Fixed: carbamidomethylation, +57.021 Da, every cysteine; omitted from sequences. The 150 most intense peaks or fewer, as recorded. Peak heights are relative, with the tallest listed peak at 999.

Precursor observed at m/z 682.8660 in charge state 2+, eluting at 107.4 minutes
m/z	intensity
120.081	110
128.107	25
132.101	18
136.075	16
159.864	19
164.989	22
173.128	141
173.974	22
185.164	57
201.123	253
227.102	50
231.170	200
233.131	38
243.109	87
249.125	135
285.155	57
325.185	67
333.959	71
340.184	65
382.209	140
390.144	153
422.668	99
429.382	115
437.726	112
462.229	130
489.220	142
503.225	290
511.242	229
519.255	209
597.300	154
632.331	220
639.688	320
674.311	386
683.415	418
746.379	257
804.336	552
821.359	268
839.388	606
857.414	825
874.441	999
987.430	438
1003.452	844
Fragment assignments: 132.10 y1, 231.17 y2, 201.12 b2, 462.23 b4, 519.26 b5, 632.33 b6, 746.38 b7, 874.44 b8, 857.41 b8-17, 1003.45 b9-18, 173.13 a2, 243.11 int NQ, 285.16 int NGL, 390.14 int NQM(ox), 503.23 int LNQM(ox), 120.08 F immonium
Best match: VTFNGLNQM(ox)IVI
Chance of being right: 99%
PTMs: oxidation on M9
Chemical formula: C61H101N15O18S
Theoretical neutral mass: 1363.7170 Da
Share of listed intensity explained: 51%
Backbone bonds with an ion: 8 of 11
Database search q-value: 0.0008
From protein: Decorin (DCN, P07585)
Precursor neutral mass: 1363.717 Da
Peptide ends: one end was not made by the enzyme
Residues the ladder does not order: V1-T2, F3-N4, M9-I10

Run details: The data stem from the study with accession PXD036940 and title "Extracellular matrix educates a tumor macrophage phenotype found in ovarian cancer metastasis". Organism: Homo sapiens. The sample: clinical group: ovarian cancer metastasis; extract: ECM enrichment, urea solubilization, trypsin digest. The proteins had been digested by trypsin. What were the spectra measured on? Q Exactive.